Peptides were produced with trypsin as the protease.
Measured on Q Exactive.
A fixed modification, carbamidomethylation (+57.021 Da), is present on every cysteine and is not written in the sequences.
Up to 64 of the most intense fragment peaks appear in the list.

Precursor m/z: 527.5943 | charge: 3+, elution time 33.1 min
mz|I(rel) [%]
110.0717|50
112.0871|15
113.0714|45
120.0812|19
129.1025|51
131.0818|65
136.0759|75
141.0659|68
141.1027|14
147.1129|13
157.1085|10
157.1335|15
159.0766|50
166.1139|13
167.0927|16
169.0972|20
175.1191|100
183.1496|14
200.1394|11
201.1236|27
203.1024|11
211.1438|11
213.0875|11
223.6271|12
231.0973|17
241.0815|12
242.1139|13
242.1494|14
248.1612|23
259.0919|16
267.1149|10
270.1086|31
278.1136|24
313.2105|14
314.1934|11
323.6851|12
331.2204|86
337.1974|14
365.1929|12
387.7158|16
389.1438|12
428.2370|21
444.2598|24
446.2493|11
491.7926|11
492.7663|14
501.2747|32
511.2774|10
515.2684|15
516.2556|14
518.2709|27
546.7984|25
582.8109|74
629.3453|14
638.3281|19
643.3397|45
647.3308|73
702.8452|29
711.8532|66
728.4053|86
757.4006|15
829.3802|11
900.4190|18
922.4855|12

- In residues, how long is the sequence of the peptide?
  Number of residues: 13.

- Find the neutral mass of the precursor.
  1579.761 Da, from (m/z − 1.00728) × 3.

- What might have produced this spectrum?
  1) GTEEYNLQLSN[Deamidated]RR - 0.99

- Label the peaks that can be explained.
  y1 at 175.1191, y2 at 331.2204, immonium Y at 136.0759, y9 2+ at 582.8109, y10 2+ at 647.3308, b2-H2O at 141.0659, y11 2+ at 711.8532, a2 at 131.0818, b2 at 159.0766, y8 2+ at 501.2747, b3-H2O at 270.1086, y11-H2O 2+ at 702.8452, internal LS at 201.1236, y7 2+ at 444.2598, internal YN at 278.1136, y3-H2O at 428.2370, y10-H2O 2+ at 638.3281, internal TE at 231.0973, internal EE at 259.0919, y6 2+ at 387.7158, immonium R-NH3 at 112.0871, y6-NH3 at 757.4006, y4-H2O at 515.2684, internal LQ at 242.1494, y2-H2O at 313.2105, y4-NH3 at 516.2556, y8-NH3 2+ at 492.7663, y2 2+ at 166.1139, y5 2+ at 323.6851, internal EE-H2O at 241.0815, y3 2+ at 223.6271, internal TE-H2O at 213.0875, internal TE-CO at 203.1024, y3 at 446.2493, y2-NH3 at 314.1934, y1-H2O at 157.1085

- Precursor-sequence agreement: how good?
  Error in ppm: +1.3 (calculated m/z 527.5936).

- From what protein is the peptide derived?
  OmpA family protein (MXAN_5152, Q1D218), residues 189 to 201.